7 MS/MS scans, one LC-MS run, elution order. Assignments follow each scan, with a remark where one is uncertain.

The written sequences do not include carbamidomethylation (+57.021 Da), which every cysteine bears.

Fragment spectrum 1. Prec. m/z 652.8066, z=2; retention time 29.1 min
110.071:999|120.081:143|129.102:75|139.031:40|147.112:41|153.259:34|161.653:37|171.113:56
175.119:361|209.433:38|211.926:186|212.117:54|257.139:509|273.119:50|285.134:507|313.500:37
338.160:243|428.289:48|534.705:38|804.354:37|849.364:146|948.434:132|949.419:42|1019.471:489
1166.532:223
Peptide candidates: {"HFAVNSQETDR selected as M+1": "99%"}
Assignments:
110.071:999 "Imm-H"|120.081:143 "Imm-F"|129.102:75 "none"|139.031:40 "none"|147.112:41 "none"|153.259:34 "none"|161.653:37 "none"|171.113:56 "internal-AV"
175.119:361 "y1"|209.433:38 "none"|211.926:186 "none"|212.117:54 "none"|257.139:509 "a2"|273.119:50 "y2-17"|285.134:507 "b2"|313.500:37 "none"
338.160:243 "b3-18"|428.289:48 "none"|534.705:38 "none"|804.354:37 "none"|849.364:146 "y7"|948.434:132 "y8"|949.419:42 "none"|1019.471:489 "y9"
1166.532:223 "y10"

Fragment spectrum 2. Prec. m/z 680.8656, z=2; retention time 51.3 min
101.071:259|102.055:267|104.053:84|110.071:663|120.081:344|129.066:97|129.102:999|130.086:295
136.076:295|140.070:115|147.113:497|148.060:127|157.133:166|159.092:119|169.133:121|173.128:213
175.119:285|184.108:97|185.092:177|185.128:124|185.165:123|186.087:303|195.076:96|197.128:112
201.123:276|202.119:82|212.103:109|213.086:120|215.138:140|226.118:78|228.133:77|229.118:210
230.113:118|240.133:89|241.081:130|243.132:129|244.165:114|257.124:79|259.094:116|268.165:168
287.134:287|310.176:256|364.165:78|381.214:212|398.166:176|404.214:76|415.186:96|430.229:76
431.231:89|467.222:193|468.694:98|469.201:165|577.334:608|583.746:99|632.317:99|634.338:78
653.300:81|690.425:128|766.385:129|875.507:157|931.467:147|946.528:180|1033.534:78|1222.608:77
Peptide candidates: {"QTGQAGQLPVAYK": "99%"}
Assignments:
101.071:259 "a1"|102.055:267 "none"|104.053:84 "none"|110.071:663 "none"|120.081:344 "none"|129.066:97 "none"|129.102:999 "y1-18"|130.086:295 "y1-17"
136.076:295 "Imm-Y"|140.070:115 "none"|147.113:497 "y1"|148.060:127 "none"|157.133:166 "none"|159.092:119 "none"|169.133:121 "none"|173.128:213 "none"
175.119:285 "none"|184.108:97 "none"|185.092:177 "none"|185.128:124 "none"|185.165:123 "none"|186.087:303 "none"|195.076:96 "none"|197.128:112 "none"
201.123:276 "none"|202.119:82 "a2"|212.103:109 "b2-18"|213.086:120 "b2-17"|215.138:140 "none"|226.118:78 "none"|228.133:77 "none"|229.118:210 "none"
230.113:118 "b2"|240.133:89 "none"|241.081:130 "none"|243.132:129 "none"|244.165:114 "none"|257.124:79 "internal-GQA"|259.094:116 "none"|268.165:168 "internal-PVA"
287.134:287 "b3"|310.176:256 "y2"|364.165:78 "none"|381.214:212 "y3"|398.166:176 "b4-17"|404.214:76 "none"|415.186:96 "none"|430.229:76 "none"
431.231:89 "internal-PVAY"|467.222:193 "none"|468.694:98 "none"|469.201:165 "b5-17"|577.334:608 "y5"|583.746:99 "none"|632.317:99 "none"|634.338:78 "none"
653.300:81 "b7-18"|690.425:128 "none"|766.385:129 "b8-18"|875.507:157 "y8"|931.467:147 "none"|946.528:180 "y9"|1033.534:78 "b11-18"|1222.608:77 "none"

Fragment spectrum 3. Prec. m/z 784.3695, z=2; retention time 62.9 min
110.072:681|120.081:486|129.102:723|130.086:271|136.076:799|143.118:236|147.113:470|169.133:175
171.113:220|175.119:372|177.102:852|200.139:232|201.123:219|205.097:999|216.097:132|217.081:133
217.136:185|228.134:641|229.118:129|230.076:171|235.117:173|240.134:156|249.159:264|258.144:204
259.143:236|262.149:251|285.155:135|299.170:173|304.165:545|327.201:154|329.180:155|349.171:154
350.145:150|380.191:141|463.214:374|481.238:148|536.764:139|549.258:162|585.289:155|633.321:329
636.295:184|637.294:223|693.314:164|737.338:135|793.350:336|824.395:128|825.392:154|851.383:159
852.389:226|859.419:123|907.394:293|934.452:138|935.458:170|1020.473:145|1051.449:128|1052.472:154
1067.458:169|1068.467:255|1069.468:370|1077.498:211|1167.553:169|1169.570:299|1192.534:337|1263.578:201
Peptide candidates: {"GFVAN(+0.98)GLNCGLNSDK selected as M+1": "90%"}
Assignments:
110.072:681 "none"|120.081:486 "Imm-F"|129.102:723 "y1-18"|130.086:271 "y1-17"|136.076:799 "none"|143.118:236 "none"|147.113:470 "y1"|169.133:175 "none"
171.113:220 "none"|175.119:372 "none"|177.102:852 "a2"|200.139:232 "none"|201.123:219 "none"|205.097:999 "b2"|216.097:132 "none"|217.081:133 "none"
217.136:185 "none"|228.134:641 "none"|229.118:129 "none"|230.076:171 "none"|235.117:173 "none"|240.134:156 "none"|249.159:264 "none"|258.144:204 "none"
259.143:236 "none"|262.149:251 "none"|285.155:135 "internal-GLN"|299.170:173 "none"|304.165:545 "b3"|327.201:154 "none"|329.180:155 "none"|349.171:154 "y3"
350.145:150 "none"|380.191:141 "none"|463.214:374 "y4"|481.238:148 "none"|536.764:139 "none"|549.258:162 "none"|585.289:155 "none"|633.321:329 "y6"
636.295:184 "none"|637.294:223 "none"|693.314:164 "none"|737.338:135 "none"|793.350:336 "y7"|824.395:128 "none"|825.392:154 "none"|851.383:159 "none"
852.389:226 "none"|859.419:123 "none"|907.394:293 "y8"|934.452:138 "none"|935.458:170 "none"|1020.473:145 "y9"|1051.449:128 "none"|1052.472:154 "none"
1067.458:169 "none"|1068.467:255 "none"|1069.468:370 "none"|1077.498:211 "y10"|1167.553:169 "none"|1169.570:299 "none"|1192.534:337 "y11"|1263.578:201 "none"

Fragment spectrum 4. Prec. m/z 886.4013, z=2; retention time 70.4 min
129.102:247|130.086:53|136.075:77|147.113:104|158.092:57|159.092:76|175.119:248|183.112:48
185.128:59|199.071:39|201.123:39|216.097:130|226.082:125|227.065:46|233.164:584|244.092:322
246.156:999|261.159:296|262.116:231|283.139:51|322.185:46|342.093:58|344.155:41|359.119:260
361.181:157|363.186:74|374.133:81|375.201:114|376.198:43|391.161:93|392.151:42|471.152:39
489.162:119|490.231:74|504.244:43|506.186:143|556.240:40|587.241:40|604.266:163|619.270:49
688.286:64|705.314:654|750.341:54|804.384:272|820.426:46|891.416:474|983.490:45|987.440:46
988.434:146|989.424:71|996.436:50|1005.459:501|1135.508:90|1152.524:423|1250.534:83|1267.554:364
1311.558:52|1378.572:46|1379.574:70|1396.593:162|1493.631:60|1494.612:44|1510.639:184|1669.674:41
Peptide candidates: {"IFNEDFNSVTNEDAR selected as M+1": "99%"}
Assignments:
129.102:247 "none"|130.086:53 "none"|136.075:77 "none"|147.113:104 "none"|158.092:57 "y1-17"|159.092:76 "none"|175.119:248 "y1"|183.112:48 "internal-VT-18"
185.128:59 "none"|199.071:39 "none"|201.123:39 "internal-VT"|216.097:130 "internal-TN"|226.082:125 "internal-NE-18"|227.065:46 "none"|233.164:584 "a2"|244.092:322 "internal-NE"
246.156:999 "y2"|261.159:296 "b2"|262.116:231 "internal-FN"|283.139:51 "none"|322.185:46 "none"|342.093:58 "none"|344.155:41 "y3-17"|359.119:260 "internal-NED"
361.181:157 "y3"|363.186:74 "none"|374.133:81 "none"|375.201:114 "b3"|376.198:43 "none"|391.161:93 "internal-FNE"|392.151:42 "none"|471.152:39 "none"
489.162:119 "none"|490.231:74 "none"|504.244:43 "b4"|506.186:143 "internal-FNED"|556.240:40 "none"|587.241:40 "y5-17"|604.266:163 "y5"|619.270:49 "b5"
688.286:64 "y6-17"|705.314:654 "y6"|750.341:54 "none"|804.384:272 "y7"|820.426:46 "none"|891.416:474 "y8"|983.490:45 "none"|987.440:46 "y9-18"
988.434:146 "y9-17"|989.424:71 "none"|996.436:50 "none"|1005.459:501 "y9"|1135.508:90 "y10-17"|1152.524:423 "y10"|1250.534:83 "y11-17"|1267.554:364 "y11"
1311.558:52 "none"|1378.572:46 "y12-18"|1379.574:70 "y12-17"|1396.593:162 "y12"|1493.631:60 "none"|1494.612:44 "none"|1510.639:184 "y13"|1669.674:41 "none"

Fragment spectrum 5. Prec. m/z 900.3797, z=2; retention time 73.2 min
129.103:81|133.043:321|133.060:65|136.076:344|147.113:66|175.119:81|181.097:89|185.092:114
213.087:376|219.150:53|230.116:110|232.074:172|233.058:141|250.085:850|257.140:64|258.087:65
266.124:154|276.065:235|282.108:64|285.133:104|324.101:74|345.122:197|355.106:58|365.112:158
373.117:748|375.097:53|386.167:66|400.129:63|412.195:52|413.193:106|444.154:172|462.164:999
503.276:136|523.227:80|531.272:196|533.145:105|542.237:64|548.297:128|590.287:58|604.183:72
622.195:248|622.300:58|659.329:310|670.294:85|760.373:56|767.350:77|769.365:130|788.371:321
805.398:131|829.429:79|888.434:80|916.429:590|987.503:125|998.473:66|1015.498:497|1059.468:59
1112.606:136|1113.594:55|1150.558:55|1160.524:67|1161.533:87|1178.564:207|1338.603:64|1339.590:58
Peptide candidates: {"FVFHQEQVYCPDCA": "99%"}
Assignments:
129.103:81 "none"|133.043:321 "Imm-C(cam)"|133.060:65 "none"|136.076:344 "Imm-Y"|147.113:66 "none"|175.119:81 "none"|181.097:89 "none"|185.092:114 "internal-PD-28"
213.087:376 "internal-PD"|219.150:53 "a2"|230.116:110 "none"|232.074:172 "y2-18"|233.058:141 "none"|250.085:850 "y2"|257.140:64 "internal-FH-28"|258.087:65 "none"
266.124:154 "internal-HQ"|276.065:235 "internal-DC"|282.108:64 "none"|285.133:104 "internal-FH"|324.101:74 "internal-YC"|345.122:197 "none"|355.106:58 "none"|365.112:158 "y3"
373.117:748 "internal-CPD"|375.097:53 "none"|386.167:66 "internal-QEQ"|400.129:63 "none"|412.195:52 "none"|413.193:106 "internal-FHQ"|444.154:172 "y4-18"|462.164:999 "y4"
503.276:136 "a4"|523.227:80 "internal-HQEQ"|531.272:196 "b4"|533.145:105 "internal-CPDC"|542.237:64 "internal-FHQE"|548.297:128 "none"|590.287:58 "none"|604.183:72 "y5-18"
622.195:248 "y5"|622.300:58 "none"|659.329:310 "b5"|670.294:85 "none"|760.373:56 "a6"|767.350:77 "none"|769.365:130 "none"|788.371:321 "b6"
805.398:131 "none"|829.429:79 "none"|888.434:80 "a7"|916.429:590 "b7"|987.503:125 "a8"|998.473:66 "b8-17"|1015.498:497 "b8"|1059.468:59 "none"
1112.606:136 "none"|1113.594:55 "none"|1150.558:55 "none"|1160.524:67 "none"|1161.533:87 "b9-17"|1178.564:207 "b9"|1338.603:64 "b10"|1339.590:58 "none"

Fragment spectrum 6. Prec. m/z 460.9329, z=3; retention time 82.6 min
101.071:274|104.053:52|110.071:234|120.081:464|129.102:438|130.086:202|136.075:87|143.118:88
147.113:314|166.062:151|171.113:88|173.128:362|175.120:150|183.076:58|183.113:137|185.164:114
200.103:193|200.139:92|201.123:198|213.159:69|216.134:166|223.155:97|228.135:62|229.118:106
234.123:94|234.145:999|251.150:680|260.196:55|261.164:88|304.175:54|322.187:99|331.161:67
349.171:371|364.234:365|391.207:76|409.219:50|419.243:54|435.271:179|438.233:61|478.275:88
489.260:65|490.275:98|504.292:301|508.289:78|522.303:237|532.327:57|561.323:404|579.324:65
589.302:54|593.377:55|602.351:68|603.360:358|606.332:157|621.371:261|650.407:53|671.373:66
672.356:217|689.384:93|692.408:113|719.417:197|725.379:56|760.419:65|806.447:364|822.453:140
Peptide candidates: {"IHLASVAQVLDSK": "99%"}
Assignments:
101.071:274 "Imm-Q"|104.053:52 "none"|110.071:234 "Imm-H"|120.081:464 "none"|129.102:438 "y1-18"|130.086:202 "y1-17"|136.075:87 "none"|143.118:88 "internal-VA-28"
147.113:314 "y1"|166.062:151 "none"|171.113:88 "internal-VA"|173.128:362 "none"|175.120:150 "none"|183.076:58 "none"|183.113:137 "none"|185.164:114 "internal-VL-28"
200.103:193 "internal-AQ"|200.139:92 "internal-QV-28"|201.123:198 "internal-LD-28"|213.159:69 "internal-VL"|216.134:166 "y2-18"|223.155:97 "a2"|228.135:62 "internal-QV"|229.118:106 "internal-LD"
234.123:94 "none"|234.145:999 "y2"|251.150:680 "b2"|260.196:55 "none"|261.164:88 "none"|304.175:54 "none"|322.187:99 "internal-HLA"|331.161:67 "y3-18"
349.171:371 "y3"|364.234:365 "b3"|391.207:76 "none"|409.219:50 "internal-HLAS"|419.243:54 "none"|435.271:179 "b4"|438.233:61 "none"|478.275:88 "none"
489.260:65 "none"|490.275:98 "none"|504.292:301 "b5-18"|508.289:78 "none"|522.303:237 "b5"|532.327:57 "none"|561.323:404 "y5"|579.324:65 "none"
589.302:54 "none"|593.377:55 "a6"|602.351:68 "none"|603.360:358 "b6-18"|606.332:157 "none"|621.371:261 "b6"|650.407:53 "none"|671.373:66 "y6-18"
672.356:217 "y6-17"|689.384:93 "y6"|692.408:113 "b7"|719.417:197 "none"|725.379:56 "none"|760.419:65 "y7"|806.447:364 "none"|822.453:140 "none"

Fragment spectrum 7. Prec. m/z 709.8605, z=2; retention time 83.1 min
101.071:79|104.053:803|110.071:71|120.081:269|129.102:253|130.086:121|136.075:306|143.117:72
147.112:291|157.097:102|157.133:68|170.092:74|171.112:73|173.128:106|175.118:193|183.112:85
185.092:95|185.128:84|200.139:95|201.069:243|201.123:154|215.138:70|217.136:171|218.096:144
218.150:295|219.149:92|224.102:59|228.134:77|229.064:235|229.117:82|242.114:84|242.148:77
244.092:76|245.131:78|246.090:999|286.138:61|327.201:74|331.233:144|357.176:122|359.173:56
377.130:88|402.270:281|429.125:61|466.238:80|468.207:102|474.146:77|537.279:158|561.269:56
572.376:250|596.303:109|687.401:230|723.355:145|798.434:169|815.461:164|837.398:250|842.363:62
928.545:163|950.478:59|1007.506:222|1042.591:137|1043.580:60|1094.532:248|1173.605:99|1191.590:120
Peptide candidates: no reliable match

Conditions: Sample details: organism: human gut metagenome; material: feces. Protease used: trypsin. Run on Q Exactive HF.